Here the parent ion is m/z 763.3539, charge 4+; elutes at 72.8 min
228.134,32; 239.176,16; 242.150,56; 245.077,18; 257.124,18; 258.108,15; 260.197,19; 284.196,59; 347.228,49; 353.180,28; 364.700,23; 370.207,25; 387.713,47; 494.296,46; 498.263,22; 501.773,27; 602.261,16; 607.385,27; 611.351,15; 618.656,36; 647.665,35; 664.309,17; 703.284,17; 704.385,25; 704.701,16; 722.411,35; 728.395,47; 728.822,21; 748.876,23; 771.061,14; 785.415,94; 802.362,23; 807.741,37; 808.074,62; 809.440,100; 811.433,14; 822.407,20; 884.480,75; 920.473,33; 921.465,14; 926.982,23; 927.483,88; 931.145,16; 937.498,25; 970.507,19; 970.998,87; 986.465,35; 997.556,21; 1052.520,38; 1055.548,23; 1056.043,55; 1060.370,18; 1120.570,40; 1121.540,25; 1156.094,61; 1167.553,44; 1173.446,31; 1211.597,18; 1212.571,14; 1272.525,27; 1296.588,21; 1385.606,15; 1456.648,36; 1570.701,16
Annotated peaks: y2 +IK 260.197; y3 +S 347.228; y4 +F 494.296; y5 +I 607.385; y6 +D 722.411; y7 +S 809.440; y8 +Q 937.498; y9 +D 1052.520; y10 +D 1167.553; y11 +E 1296.588; b3 +ALV 284.196; b8 986.465; b10 +PE 1212.571; b11++ +D 664.309; b12 +E 1456.648; b12++ 728.822; y8-NH3 920.473
Best match: ALVLDC[Propionamide]HYPEDEIGQEDDQSDIFSIK (confidence 99%)
Mods: propionamide on C6 | Chemical formula: C132H200N32O49S | Monoisotopic mass: 3049.3863 Da | Intensity explained: 29% | Protein's organism: Bos taurus | Measured neutral mass: 3049.386 Da

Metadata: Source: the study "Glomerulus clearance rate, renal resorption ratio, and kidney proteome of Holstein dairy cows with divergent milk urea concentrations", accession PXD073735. The specimen is from Bos taurus. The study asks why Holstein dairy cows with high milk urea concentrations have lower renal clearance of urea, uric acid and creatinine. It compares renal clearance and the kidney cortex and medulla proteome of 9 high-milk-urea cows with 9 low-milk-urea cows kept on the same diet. Recorded for this sample: strain: German Holstein; material: kidney cortex and medulla; medium: total mixed ration, 15% crude protein. Proteolysis was carried out with trypsin. The data come from Q Exactive HF.